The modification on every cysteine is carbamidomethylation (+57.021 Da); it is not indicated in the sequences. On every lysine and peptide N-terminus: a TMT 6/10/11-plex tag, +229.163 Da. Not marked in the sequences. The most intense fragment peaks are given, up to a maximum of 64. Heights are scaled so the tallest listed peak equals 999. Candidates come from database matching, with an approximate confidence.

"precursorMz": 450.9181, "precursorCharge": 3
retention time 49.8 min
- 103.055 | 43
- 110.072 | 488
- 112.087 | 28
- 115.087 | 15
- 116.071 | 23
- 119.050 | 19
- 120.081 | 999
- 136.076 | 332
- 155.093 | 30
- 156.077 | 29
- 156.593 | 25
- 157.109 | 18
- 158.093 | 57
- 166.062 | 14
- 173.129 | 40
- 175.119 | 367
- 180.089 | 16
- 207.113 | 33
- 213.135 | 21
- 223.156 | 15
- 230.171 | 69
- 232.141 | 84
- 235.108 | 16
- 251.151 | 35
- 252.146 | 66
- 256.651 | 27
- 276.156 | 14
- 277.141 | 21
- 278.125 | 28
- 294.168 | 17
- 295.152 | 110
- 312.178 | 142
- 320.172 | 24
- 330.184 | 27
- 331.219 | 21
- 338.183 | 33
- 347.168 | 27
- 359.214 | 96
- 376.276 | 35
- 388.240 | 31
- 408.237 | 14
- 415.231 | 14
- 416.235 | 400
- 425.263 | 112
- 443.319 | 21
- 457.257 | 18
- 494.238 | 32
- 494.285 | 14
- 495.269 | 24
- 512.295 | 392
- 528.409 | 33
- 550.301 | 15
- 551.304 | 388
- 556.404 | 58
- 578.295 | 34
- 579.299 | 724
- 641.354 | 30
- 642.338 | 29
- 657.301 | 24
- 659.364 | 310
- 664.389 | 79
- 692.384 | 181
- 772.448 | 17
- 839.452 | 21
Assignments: y1 +R 175.12, y2 +H 312.18, y2^2 156.59, y3 +L 425.26, y3^2 213.14, y4 +S 512.30, y4^2 256.65, y5 +F 659.36, y5^2 330.18, y6 +I 772.45, b1 +E 359.21, b2 +G 416.24, b3 +Y 579.30, b4 +I 692.38, b5 +F 839.45, y1-18 157.11, y1-17 158.09, y2-18 294.17, y2-17 295.15, y3-17 408.24, y4-18 494.29, y4-17 495.27, y5-18 641.35, y5-17 642.34, a1 331.22, a2 388.24, a3 551.30, a4 664.39, int. FS-28 207.11, int. LH-28 223.16, int. FS 235.11, int. LH 251.15, int. SLH-18 320.17, int. SLH 338.18, imm. H 110.07, imm. R-17 112.09, imm. F 120.08, imm. Y 136.08, intact tag 230.17
Candidate peptides:
1. EGYIFSLHR [0.99]
Modified residues: only the fixed ones
Precursor error: +2.2 ppm
Explained intensity: 88%
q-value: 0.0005
Observed mass: 1349.732 Da
Residues whose order the peaks leave open: none

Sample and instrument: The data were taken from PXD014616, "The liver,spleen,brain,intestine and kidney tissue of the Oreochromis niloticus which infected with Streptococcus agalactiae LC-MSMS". Sample species: Oreochromis niloticus niloticus. Sample details: fraction: 5. Cleavage enzyme: trypsin. The measurements used Q Exactive as the mass spectrometer and HCD for fragmentation.